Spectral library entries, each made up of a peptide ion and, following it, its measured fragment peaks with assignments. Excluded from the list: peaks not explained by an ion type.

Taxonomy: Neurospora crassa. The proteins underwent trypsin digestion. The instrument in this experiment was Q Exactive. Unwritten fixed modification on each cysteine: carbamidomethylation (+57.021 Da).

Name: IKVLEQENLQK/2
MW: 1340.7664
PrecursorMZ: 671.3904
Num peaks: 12
129.103 100 y1-H2O
130.087 8 y1-NH3
147.113 13 y1
242.187 11 b2
258.145 8 y2-NH3
341.255 10 b3
502.301 6 y4
606.345 6 y10-NH3^2+
759.394 5 y6
888.438 6 y7
1001.523 15 y8
1100.589 12 y9
Confidence: very high, 99%

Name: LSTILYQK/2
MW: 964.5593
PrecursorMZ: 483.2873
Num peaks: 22
101.072 31 Imm-Q
129.103 100 y1-H2O
130.087 33 y1-NH3
136.076 86 Imm-Y
147.113 39 y1
173.129 73 a2
183.114 24 b2-H2O
187.144 58 int. TI-CO
201.124 38 b2
215.139 37 int. TI
257.161 37 y2-H2O
258.145 61 y2-NH3
275.169 34 y2
284.161 50 b3-H2O
292.129 39 int. YQ
302.172 24 b3
328.224 20 int. TIL
438.235 64 y3
551.320 61 y4
664.407 18 y5
765.450 18 y6
852.489 18 y7
Confidence: very high, 99%